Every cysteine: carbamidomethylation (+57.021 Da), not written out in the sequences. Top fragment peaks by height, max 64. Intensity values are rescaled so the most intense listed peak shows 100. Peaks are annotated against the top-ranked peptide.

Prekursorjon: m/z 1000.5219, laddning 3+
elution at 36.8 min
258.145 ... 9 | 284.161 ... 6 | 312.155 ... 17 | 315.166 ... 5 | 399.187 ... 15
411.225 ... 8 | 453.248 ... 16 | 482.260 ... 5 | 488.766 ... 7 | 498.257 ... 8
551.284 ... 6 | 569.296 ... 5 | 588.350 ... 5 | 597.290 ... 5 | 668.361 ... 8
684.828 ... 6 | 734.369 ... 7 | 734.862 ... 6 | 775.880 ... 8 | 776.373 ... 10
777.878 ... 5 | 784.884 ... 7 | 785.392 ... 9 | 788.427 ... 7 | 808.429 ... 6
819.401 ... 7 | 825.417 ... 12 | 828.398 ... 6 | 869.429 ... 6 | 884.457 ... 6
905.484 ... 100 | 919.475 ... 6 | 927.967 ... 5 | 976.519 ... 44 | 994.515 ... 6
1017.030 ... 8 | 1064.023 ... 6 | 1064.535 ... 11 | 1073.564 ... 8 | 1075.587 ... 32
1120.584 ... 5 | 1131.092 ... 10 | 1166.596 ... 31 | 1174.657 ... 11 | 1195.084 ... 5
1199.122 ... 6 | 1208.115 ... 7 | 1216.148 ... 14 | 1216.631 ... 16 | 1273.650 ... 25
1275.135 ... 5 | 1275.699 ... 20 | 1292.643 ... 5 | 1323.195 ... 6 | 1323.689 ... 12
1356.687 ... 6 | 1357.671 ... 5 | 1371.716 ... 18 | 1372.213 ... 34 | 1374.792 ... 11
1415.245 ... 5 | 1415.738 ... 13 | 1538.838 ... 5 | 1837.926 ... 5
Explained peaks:
| m/z | ion |
|---|---|
| 588.350 | y5 |
| 808.429 | y7 +GY |
| 905.484 | y8 +P |
| 453.248 | y8²⁺ |
| 976.519 | y9 +A |
| 488.766 | y9²⁺ |
| 1075.587 | y10 +V |
| 1174.657 | y11 +V |
| 1275.699 | y12 +T |
| 1374.792 | y13 +V |
| 1017.030 | y19²⁺ |
| 1073.564 | y20²⁺ +L |
| 1131.092 | y21²⁺ +D |
| 1166.596 | y22²⁺ +A |
| 1216.148 | y23²⁺ +V |
| 1273.650 | y24²⁺ +D |
| 1323.195 | y25²⁺ +V |
| 1371.716 | y26²⁺ +P |
| 1415.245 | y27²⁺ +S |
| 258.145 | b3 +GIS |
| 569.296 | b6 +PVD |
| 668.361 | b7 +V |
| 734.369 | y6-NH3 |
| 551.284 | b6-H2O |
| 994.515 | precursor-H2O³⁺ |
| 284.161 | int(SPV) |
| 312.155 | int(PVD) |
| 399.187 | int(SPVD) |
| 411.225 | int(PVDV) |
| 482.260 | int(PVDVA) |
| 597.290 | int(PVDVAD) |
| 1323.689 | y25²⁺ M+1 |
| 1372.213 | y26²⁺ M+1 |
| 1415.738 | y27²⁺ M+1 |
Candidate: GISPVDVADLTAADHYVTVVAPGYALTQR (99%)
Chemical formula: C134H211N35O43 | Error: +1.3 ppm | Explained intensity: 73% | Organism: Myxococcus xanthus | Neutral mass: 2998.544 Da | Order taken from the database: G1-I2, T11-Y16, G23-Y24, A25-R29

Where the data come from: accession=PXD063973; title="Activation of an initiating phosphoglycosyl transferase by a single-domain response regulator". Species sampled: Myxococcus xanthus DK 1622. Sample conditions: strain: DK1622 background; material: cells. Proteolysis was carried out with trypsin. Fragmentation was carried out by HCD, with Orbitrap Exploris 480 as the instrument.